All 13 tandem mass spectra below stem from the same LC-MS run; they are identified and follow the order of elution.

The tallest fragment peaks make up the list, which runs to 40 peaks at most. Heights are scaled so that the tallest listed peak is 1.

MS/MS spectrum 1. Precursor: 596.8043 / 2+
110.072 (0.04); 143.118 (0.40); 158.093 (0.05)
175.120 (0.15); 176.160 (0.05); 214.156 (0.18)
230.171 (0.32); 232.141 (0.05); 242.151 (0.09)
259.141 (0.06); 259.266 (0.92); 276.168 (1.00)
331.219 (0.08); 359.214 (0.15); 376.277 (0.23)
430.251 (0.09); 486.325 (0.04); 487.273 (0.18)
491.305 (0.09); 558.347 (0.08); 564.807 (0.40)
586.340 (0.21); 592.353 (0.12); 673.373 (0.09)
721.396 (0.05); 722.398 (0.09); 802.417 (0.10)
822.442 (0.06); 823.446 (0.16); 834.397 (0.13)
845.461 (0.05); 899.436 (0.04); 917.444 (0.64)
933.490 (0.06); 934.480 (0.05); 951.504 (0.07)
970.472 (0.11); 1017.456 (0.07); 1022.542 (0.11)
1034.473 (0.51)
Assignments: 158.093 [y1-NH3]; 175.120 [y1]; 230.171 [tag ion]; 259.141 [y2-NH3]; 276.168 [y2]; 331.219 [a1]; 359.214 [b1]; 430.251 [b2]; 487.273 [b3]; 558.347 [a4]; 586.340 [b4]; 673.373 [b5]; 802.417 [b6]; 834.397 [y8]; 899.436 [b7-H2O]; 917.444 [b7]
Interpretation: (tmt)-EAGVSEDTR
ID confidence: almost certain, 99%
Next best: none close
Modifications: a TMT 6/10/11-plex tag on the N-terminus
Theoretical neutral mass: 1191.5934 Da
Matched intensity: 46%

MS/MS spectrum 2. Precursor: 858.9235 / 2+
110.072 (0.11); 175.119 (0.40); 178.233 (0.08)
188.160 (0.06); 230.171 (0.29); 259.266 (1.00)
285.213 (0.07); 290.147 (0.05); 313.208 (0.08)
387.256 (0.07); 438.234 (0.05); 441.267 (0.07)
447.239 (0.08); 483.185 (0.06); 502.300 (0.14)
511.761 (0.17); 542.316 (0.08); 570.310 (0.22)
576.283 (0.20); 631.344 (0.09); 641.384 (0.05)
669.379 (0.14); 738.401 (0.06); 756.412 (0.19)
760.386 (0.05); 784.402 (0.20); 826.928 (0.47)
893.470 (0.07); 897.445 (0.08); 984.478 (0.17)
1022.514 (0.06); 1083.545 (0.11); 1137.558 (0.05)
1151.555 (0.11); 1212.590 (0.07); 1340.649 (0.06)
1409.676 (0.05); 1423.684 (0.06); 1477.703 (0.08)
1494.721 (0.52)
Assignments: 110.072 [imm. H]; 175.119 [y1]; 230.171 [tag ion]; 290.147 [y2]; 441.267 [b2-CH4SO]; 483.185 [SHEE internal]; 502.300 [y4]; 570.310 [b3-CH4SO]; 631.344 [y5]; 669.379 [b4-CH4SO]; 756.412 [b5-CH4SO]; 760.386 [y6]; 826.928 [precursor-CH4SO^2]; 893.470 [b6-CH4SO]; 897.445 [y7]; 984.478 [y8]; 1022.514 [b7-CH4SO]; 1083.545 [y9]; 1151.555 [b8-CH4SO]; 1212.590 [y10]; 1340.649 [y11]
Interpretation: (tmt)-M(ox)QEVSHEEIVDR
ID confidence: almost certain, 99%
Next best: none close
Modifications: a TMT 6/10/11-plex tag on the N-terminus and oxidation on M1
Theoretical neutral mass: 1715.8351 Da
Matched intensity: 50%

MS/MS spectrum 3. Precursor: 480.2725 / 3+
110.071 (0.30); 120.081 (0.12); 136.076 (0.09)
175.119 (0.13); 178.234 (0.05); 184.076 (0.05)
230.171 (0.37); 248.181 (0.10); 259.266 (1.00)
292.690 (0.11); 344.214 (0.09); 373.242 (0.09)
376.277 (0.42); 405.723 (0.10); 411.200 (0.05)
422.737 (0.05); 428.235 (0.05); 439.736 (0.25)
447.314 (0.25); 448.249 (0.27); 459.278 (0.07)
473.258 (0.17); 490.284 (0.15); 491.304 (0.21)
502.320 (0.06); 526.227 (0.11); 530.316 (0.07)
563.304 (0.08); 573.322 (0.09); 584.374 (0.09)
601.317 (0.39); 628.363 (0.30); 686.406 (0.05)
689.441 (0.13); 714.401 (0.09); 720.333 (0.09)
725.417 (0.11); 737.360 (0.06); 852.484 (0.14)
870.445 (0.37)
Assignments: 110.071 [imm. H]; 230.171 [tag ion]; 344.214 [b1]; 376.277 [y1]; 473.258 [b2]; 491.304 [y2]; 573.322 [a3]; 601.317 [b3]; 628.363 [y3]; 686.406 [a4]; 714.401 [b4]; 725.417 [y4]
Interpretation: (tmt)-NEQIPHDK(tmt)
ID confidence: almost certain, 99%
Next best: none close
Modifications: a TMT 6/10/11-plex tag on the N-terminus and a TMT 6/10/11-plex tag on K8
Theoretical neutral mass: 1437.7982 Da
Matched intensity: 38%

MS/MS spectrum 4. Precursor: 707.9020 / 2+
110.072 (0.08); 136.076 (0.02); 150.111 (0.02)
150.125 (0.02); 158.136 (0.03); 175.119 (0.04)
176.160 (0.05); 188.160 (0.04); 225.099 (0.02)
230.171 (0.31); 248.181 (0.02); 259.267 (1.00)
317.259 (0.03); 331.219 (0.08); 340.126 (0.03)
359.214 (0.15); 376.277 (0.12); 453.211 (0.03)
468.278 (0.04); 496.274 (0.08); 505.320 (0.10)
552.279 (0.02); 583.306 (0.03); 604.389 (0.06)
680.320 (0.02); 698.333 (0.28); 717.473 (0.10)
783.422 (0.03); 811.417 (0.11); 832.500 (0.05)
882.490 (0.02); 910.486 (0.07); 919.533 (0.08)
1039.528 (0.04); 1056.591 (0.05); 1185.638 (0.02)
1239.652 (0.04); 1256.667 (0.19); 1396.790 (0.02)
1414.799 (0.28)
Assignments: 110.072 [imm. H]; 225.099 [HS internal]; 230.171 [tag ion]; 331.219 [a1]; 340.126 [HSD internal]; 359.214 [b1]; 376.277 [y1]; 453.211 [HSDL internal]; 468.278 [a2]; 496.274 [b2]; 505.320 [y2]; 583.306 [b3]; 604.389 [y3]; 680.320 [b4-H2O]; 698.333 [b4]; 717.473 [y4]; 783.422 [a5]; 811.417 [b5]; 832.500 [y5]; 882.490 [a6]; 910.486 [b6]; 919.533 [y6]; 1039.528 [b7]; 1056.591 [y7]; 1414.799 [precursor]
Interpretation: (tmt)-EHSDLVEK(tmt)
ID confidence: almost certain, 99%
Next best: none close
Modifications: a TMT 6/10/11-plex tag on the N-terminus and a TMT 6/10/11-plex tag on K8
Theoretical neutral mass: 1413.7869 Da
Matched intensity: 59%

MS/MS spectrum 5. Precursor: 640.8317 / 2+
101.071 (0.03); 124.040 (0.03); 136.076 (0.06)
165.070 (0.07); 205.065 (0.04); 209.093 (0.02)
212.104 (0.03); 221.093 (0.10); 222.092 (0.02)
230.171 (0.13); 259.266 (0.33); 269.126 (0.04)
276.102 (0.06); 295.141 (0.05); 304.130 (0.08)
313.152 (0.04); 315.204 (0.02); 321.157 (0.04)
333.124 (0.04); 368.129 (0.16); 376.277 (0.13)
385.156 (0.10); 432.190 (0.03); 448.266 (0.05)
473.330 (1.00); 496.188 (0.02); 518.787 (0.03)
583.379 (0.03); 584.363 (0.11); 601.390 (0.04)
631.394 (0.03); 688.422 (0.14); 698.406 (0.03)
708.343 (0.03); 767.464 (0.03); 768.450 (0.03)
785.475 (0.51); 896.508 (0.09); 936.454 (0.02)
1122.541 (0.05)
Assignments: 136.076 [imm. Y]; 230.171 [tag ion]; 708.343 [b4]; 936.454 [b6]
Interpretation: (tmt)-EGYEVEAVR
ID confidence: highly likely, 90%
Next best: none close
Modifications: a TMT 6/10/11-plex tag on the N-terminus
Theoretical neutral mass: 1279.6611 Da
Matched intensity: 6%

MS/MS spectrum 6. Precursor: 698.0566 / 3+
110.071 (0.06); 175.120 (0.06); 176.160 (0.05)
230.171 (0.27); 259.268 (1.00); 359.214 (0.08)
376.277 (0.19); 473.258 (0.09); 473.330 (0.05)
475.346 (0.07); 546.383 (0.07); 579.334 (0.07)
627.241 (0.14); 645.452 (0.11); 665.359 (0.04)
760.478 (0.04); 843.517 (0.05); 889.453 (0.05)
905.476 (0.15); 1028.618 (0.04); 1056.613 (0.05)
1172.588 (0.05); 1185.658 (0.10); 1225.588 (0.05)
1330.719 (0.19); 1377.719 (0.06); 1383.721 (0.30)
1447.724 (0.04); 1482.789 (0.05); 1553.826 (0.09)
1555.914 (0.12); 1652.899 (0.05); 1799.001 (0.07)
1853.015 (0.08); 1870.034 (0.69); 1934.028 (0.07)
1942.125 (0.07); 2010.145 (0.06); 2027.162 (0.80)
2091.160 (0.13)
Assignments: 230.171 [tag ion]; 359.214 [b1]; 376.277 [y1]; 473.258 [b2]; 475.346 [y2]; 546.383 [y3]; 645.452 [y4]; 760.478 [y5]; 843.517 [y6-CH4SO]; 1028.618 [a5]; 1056.613 [b5]; 1185.658 [b6]; 1383.721 [b8-CH4SO]; 1447.724 [b8]; 1482.789 [b9-CH4SO]; 1553.826 [b10-CH4SO]; 1555.914 [y10-CH4SO]; 1652.899 [b11-CH4SO]
Interpretation: (tmt)-ENPEK(tmt)EM(ox)DVAVK(tmt)
ID confidence: highly likely, 90%
Next best: none close
Modifications: a TMT 6/10/11-plex tag on the N-terminus, a TMT 6/10/11-plex tag on K5, oxidation on M7 and a TMT 6/10/11-plex tag on K12
Theoretical neutral mass: 2091.1490 Da
Matched intensity: 31%

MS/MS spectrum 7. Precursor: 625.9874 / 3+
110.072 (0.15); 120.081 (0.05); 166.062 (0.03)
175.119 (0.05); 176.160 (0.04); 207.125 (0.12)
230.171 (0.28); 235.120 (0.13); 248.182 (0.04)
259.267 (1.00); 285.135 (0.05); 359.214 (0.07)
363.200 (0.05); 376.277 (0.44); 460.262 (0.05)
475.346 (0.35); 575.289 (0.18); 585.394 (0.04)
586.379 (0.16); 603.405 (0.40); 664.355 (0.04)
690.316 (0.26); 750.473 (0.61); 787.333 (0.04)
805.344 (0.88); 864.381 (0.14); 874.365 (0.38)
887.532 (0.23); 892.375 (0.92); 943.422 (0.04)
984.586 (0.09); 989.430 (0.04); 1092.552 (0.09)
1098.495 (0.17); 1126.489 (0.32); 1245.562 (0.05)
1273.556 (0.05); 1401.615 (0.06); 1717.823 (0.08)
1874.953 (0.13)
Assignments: 110.072 [imm. H]; 120.081 [imm. F]; 207.125 [PH-CO internal]; 230.171 [tag ion]; 235.120 [PH internal]; 285.135 [HF internal]; 359.214 [b1]; 376.277 [y1]; 460.262 [b2]; 475.346 [y2]; 575.289 [b3]; 585.394 [y3-H2O]; 586.379 [y3-NH3]; 603.405 [y3]; 690.316 [b4]; 750.473 [y4]; 787.333 [b5-H2O]; 805.344 [b5]; 864.381 [a6]; 874.365 [b6-H2O]; 887.532 [y5]; 892.375 [b6]; 984.586 [y6]; 989.430 [b7]; 1098.495 [a8]; 1126.489 [b8]; 1245.562 [a9]; 1273.556 [b9]; 1401.615 [b10]
Interpretation: (tmt)-ETDDDSPHFQVK(tmt)
ID confidence: almost certain, 99%
Next best: none close
Modifications: a TMT 6/10/11-plex tag on the N-terminus and a TMT 6/10/11-plex tag on K12
Theoretical neutral mass: 1874.9416 Da
Matched intensity: 81%

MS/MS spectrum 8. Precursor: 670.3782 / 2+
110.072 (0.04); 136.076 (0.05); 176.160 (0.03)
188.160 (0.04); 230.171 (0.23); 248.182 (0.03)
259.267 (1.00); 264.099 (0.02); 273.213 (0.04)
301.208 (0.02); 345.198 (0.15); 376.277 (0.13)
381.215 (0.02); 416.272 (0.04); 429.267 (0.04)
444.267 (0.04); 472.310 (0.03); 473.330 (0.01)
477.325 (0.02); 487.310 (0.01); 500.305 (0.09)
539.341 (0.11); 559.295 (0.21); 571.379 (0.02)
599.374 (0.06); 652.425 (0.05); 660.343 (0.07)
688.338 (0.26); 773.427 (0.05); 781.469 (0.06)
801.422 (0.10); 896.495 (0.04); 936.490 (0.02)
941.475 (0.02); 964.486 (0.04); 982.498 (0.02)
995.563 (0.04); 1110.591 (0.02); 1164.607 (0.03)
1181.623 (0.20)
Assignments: 136.076 [imm. Y]; 230.171 [tag ion]; 345.198 [b1]; 376.277 [y1]; 416.272 [a2]; 444.267 [b2]; 539.341 [y2]; 559.295 [b3]; 652.425 [y3]; 660.343 [a4]; 688.338 [b4]; 773.427 [a5]; 781.469 [y4]; 801.422 [b5]; 896.495 [y5]; 936.490 [a6]; 964.486 [b6]; 995.563 [y6]
Interpretation: (tmt)-DVDEIYK(tmt)
ID confidence: almost certain, 99%
Next best: none close
Modifications: a TMT 6/10/11-plex tag on the N-terminus and a TMT 6/10/11-plex tag on K7
Theoretical neutral mass: 1338.7437 Da
Matched intensity: 48%

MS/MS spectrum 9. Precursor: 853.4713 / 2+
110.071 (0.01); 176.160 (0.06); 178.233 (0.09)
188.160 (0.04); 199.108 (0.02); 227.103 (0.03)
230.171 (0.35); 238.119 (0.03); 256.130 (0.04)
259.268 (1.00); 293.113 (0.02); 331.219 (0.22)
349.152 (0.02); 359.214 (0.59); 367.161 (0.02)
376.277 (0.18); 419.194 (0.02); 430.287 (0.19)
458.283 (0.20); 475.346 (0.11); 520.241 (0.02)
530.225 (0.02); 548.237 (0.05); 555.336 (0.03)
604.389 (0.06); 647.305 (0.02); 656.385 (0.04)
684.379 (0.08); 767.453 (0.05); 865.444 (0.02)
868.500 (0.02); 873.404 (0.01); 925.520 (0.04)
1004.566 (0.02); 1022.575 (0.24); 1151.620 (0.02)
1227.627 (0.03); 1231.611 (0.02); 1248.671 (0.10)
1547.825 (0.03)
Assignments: 199.108 [PE-CO internal]; 227.103 [PE internal]; 230.171 [tag ion]; 238.119 [PGT-H2O internal]; 256.130 [PGT internal]; 293.113 [YE internal]; 331.219 [a1]; 359.214 [b1]; 376.277 [y1]; 419.194 [PGTY internal]; 430.287 [a2]; 458.283 [b2]; 475.346 [y2]; 548.237 [PGTYE internal]; 555.336 [b3]; 604.389 [y3]; 647.305 [PGTYEV internal]; 656.385 [a4]; 684.379 [b4]; 767.453 [y4]; 868.500 [y5]; 925.520 [y6]; 1004.566 [y7-H2O]; 1022.575 [y7]; 1151.620 [y8]; 1231.611 [b9]; 1248.671 [y9]
Interpretation: (tmt)-EVPEPGTYEVK(tmt)
ID confidence: almost certain, 99%
Next best: none close
Modifications: a TMT 6/10/11-plex tag on the N-terminus and a TMT 6/10/11-plex tag on K11
Theoretical neutral mass: 1704.9340 Da
Matched intensity: 67%

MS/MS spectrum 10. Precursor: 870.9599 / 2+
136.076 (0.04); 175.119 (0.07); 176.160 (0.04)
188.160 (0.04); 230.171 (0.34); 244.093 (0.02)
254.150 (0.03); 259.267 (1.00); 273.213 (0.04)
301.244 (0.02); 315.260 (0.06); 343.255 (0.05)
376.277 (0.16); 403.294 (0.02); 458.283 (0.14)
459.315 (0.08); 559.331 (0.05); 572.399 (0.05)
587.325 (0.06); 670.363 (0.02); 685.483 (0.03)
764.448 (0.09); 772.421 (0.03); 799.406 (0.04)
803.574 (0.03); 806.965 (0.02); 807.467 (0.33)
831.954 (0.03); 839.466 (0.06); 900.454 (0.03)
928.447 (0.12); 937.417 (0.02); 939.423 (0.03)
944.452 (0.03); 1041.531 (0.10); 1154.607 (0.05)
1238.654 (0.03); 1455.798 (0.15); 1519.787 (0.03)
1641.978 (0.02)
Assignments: 230.171 [tag ion]; 315.260 [a1]; 343.255 [b1]; 376.277 [y1]; 458.283 [b2]; 459.315 [y2-CH4SO]; 559.331 [a3]; 572.399 [y3-CH4SO]; 587.325 [b3]; 670.363 [b4-CH4SO]; 685.483 [y4-CH4SO]; 799.406 [b5-CH4SO]; 928.447 [b6-CH4SO]; 1041.531 [b7-CH4SO]; 1154.607 [y7]
Interpretation: (tmt)-LDEM(ox)EELLM(ox)K(tmt)
ID confidence: highly likely, 90%
Next best: none close
Modifications: a TMT 6/10/11-plex tag on the N-terminus, oxidation on M4, oxidation on M9 and a TMT 6/10/11-plex tag on K10
Theoretical neutral mass: 1739.9091 Da
Matched intensity: 38%

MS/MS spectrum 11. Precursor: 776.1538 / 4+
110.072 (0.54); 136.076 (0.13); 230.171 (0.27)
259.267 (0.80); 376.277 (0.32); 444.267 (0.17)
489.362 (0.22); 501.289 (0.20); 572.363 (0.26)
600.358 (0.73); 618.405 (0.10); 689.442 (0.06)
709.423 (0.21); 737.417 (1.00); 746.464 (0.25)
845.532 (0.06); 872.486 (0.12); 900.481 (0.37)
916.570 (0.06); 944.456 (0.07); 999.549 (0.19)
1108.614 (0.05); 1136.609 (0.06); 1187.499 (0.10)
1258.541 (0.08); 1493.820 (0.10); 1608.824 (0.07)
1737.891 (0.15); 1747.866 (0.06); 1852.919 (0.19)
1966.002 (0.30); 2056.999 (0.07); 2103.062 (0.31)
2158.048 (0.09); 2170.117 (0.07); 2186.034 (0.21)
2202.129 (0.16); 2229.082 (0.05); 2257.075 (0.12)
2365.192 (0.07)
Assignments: 110.072 [imm. H]; 136.076 [imm. Y]; 230.171 [tag ion]; 376.277 [y1]; 444.267 [b2]; 489.362 [y2]; 501.289 [b3]; 572.363 [a4]; 600.358 [b4]; 618.405 [y3]; 689.442 [y4]; 709.423 [a5]; 737.417 [b5]; 746.464 [y5]; 845.532 [y6]; 872.486 [a6]; 900.481 [b6]; 916.570 [y7]; 999.549 [b7]; 1108.614 [a8]; 1136.609 [b8]; 1493.820 [y11]; 1737.891 [y13]; 1747.866 [b13-NH3]; 1852.919 [y14]; 1966.002 [y15]; 2056.999 [b15]; 2103.062 [y16]; 2158.048 [a16]; 2186.034 [b16]; 2202.129 [y17]; 2229.082 [a17]; 2257.075 [b17]; 2365.192 [y18]
Interpretation: (tmt)-VDGVHYVHLDEDRYEEAVGAELK(tmt)
ID confidence: almost certain, 99%
Next best: none close
Modifications: a TMT 6/10/11-plex tag on the N-terminus and a TMT 6/10/11-plex tag on K23
Theoretical neutral mass: 3100.5871 Da
Matched intensity: 86%

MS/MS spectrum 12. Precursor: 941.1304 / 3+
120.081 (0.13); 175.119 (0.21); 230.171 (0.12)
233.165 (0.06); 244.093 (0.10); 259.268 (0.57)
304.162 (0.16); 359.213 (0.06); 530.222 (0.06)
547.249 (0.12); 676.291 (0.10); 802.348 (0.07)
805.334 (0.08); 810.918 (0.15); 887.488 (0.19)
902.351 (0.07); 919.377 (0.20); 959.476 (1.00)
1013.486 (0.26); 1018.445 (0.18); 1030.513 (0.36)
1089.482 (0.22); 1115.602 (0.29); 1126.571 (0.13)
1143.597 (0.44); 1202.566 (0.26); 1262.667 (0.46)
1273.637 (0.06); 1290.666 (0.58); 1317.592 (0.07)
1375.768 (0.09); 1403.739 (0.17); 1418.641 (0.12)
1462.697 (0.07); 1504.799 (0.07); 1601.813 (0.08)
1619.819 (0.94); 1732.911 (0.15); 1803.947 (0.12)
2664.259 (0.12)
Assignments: 120.081 [imm. F]; 175.119 [y1]; 230.171 [tag ion]; 244.093 [QD internal]; 304.162 [y2]; 359.213 [b1]; 530.222 [y4-NH3]; 547.249 [y4]; 676.291 [y5]; 805.334 [y6]; 902.351 [y7-NH3]; 919.377 [y7]; 959.476 [b6]; 1013.486 [b7-NH3]; 1018.445 [y8]; 1030.513 [b7]; 1089.482 [y9]; 1115.602 [a8]; 1126.571 [b8-NH3]; 1143.597 [b8]; 1202.566 [y10]; 1262.667 [a9]; 1273.637 [b9-NH3]; 1290.666 [b9]; 1317.592 [y11]; 1403.739 [b10]; 1418.641 [y12]; 1504.799 [b11]; 1601.813 [b12-H2O]; 1619.819 [b12]; 1732.911 [b13]; 1803.947 [b14]
Interpretation: (tmt)-ESNRQDALFITDLAVNEENEER
ID confidence: almost certain, 99%
Next best: none close
Modifications: a TMT 6/10/11-plex tag on the N-terminus
Theoretical neutral mass: 2820.3729 Da
Matched intensity: 85%

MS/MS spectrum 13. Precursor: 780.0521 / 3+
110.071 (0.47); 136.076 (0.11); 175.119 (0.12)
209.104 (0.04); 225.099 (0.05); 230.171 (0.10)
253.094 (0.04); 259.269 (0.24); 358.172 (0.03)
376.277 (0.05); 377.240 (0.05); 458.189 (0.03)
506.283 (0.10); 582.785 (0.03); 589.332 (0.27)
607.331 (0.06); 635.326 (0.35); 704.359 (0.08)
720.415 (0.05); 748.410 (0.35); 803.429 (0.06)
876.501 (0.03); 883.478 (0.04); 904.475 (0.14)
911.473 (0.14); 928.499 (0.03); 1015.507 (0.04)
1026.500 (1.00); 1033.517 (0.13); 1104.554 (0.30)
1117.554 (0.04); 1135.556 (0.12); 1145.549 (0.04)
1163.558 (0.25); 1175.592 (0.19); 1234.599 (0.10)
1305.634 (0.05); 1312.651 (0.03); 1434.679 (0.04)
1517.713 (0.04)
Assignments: 110.071 [imm. H]; 136.076 [imm. Y]; 175.119 [y1]; 209.104 [HA internal]; 225.099 [DH-CO internal]; 230.171 [tag ion]; 253.094 [DH internal]; 358.172 [y3-NH3]; 377.240 [b1]; 506.283 [b2]; 589.332 [y5]; 607.331 [a3]; 635.326 [b3]; 704.359 [y6]; 720.415 [a4]; 748.410 [b4]; 803.429 [y7]; 883.478 [a5]; 904.475 [y8]; 911.473 [b5]; 1015.507 [y9-H2O]; 1026.500 [b6]; 1033.517 [y9]; 1104.554 [y10]; 1145.549 [b7-H2O]; 1163.558 [b7]; 1175.592 [y11]; 1234.599 [b8]; 1305.634 [b9]; 1312.651 [y12]; 1434.679 [b10]; 1517.713 [b11-H2O]
Interpretation: (tmt)-FEELYDHAAETVDTIAER
ID confidence: almost certain, 99%
Next best: none close
Modifications: a TMT 6/10/11-plex tag on the N-terminus
Theoretical neutral mass: 2337.1328 Da
Matched intensity: 89%

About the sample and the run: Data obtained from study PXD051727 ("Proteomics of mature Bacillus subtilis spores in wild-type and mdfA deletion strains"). organism=Bacillus subtilis PY79. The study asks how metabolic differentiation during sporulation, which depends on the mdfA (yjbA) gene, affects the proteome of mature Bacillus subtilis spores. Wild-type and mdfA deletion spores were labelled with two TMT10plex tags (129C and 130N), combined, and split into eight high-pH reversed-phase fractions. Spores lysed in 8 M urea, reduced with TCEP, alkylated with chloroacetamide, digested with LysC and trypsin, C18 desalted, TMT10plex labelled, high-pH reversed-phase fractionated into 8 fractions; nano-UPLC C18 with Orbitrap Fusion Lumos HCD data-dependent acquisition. Sample details: strain: PY79; material: mature spores; extract: high pH reversed-phase peptide fraction; fraction: 1. Proteins were digested with trypsin.